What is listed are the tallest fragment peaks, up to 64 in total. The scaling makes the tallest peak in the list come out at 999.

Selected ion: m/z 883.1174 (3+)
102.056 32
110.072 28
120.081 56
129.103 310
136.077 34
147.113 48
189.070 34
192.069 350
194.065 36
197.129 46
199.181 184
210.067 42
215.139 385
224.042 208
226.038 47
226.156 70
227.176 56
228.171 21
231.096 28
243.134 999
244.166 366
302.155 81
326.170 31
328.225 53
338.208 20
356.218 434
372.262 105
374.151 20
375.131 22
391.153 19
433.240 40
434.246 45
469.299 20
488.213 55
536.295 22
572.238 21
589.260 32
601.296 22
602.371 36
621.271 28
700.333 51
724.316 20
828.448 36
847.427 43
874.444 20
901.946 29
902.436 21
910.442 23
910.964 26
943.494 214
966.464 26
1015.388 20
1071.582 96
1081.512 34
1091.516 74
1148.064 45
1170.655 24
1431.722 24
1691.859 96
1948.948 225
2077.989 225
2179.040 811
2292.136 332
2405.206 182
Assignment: LELLTEEQFNEMVKPEDMVKPK
Conf.: very strong
Molecular formula: C117H191N27O38S2
Calculated monoisotopic mass: 2646.3285 Da
Precursor error: +0.7 ppm
Explained intensity: 79%
Bonds covered: 14 of 21
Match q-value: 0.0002
Taxon: Bacillus subtilis
Precursor neutral mass: 2646.330 Da
Interpreted peaks:
102.056 32 immonium E
110.072 28 unknown
120.081 56 immonium F
129.103 310 y_1-H2O
136.077 34 unknown
147.113 48 y_1
189.070 34 unknown
192.069 350 unknown
194.065 36 unknown
197.129 46 unknown
199.181 184 internal-LL-CO
210.067 42 unknown
215.139 385 a_2
224.042 208 unknown
226.038 47 unknown
226.156 70 y_2-H2O
227.176 56 internal-LL
228.171 21 internal-VK
231.096 28 internal-TE
243.134 999 b_2
244.166 366 y_2
302.155 81 unknown
326.170 31 unknown
328.225 53 a_3
338.208 20 b_3-H2O
356.218 434 b_3
372.262 105 y_3
374.151 20 unknown
375.131 22 internal-NEM
391.153 19 unknown
433.240 40 unknown
434.246 45 unknown
469.299 20 b_4
488.213 55 unknown
536.295 22 y_9++
572.238 21 internal-PEDMV
589.260 32 unknown
601.296 22 unknown
602.371 36 y_5
621.271 28 unknown
700.333 51 internal-PEDMVK
724.316 20 unknown
828.448 36 b_7
847.427 43 unknown
874.444 20 unknown
901.946 29 y_15-NH3++
902.436 21 unknown
910.442 23 unknown
910.964 26 unknown
943.494 214 y_8
966.464 26 y_16-NH3++
1015.388 20 unknown
1071.582 96 y_9
1081.512 34 y_18-NH3++
1091.516 74 unknown
1148.064 45 unknown
1170.655 24 y_10
1431.722 24 unknown
1691.859 96 y_14
1948.948 225 y_16
2077.989 225 y_17
2179.040 811 y_18
2292.136 332 y_19
2405.206 182 y_20

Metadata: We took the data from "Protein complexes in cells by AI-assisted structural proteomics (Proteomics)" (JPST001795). Biological source: Bacillus subtilis subsp. subtilis str. 168. The protease here was trypsin. The instrument in this experiment was Q Exactive.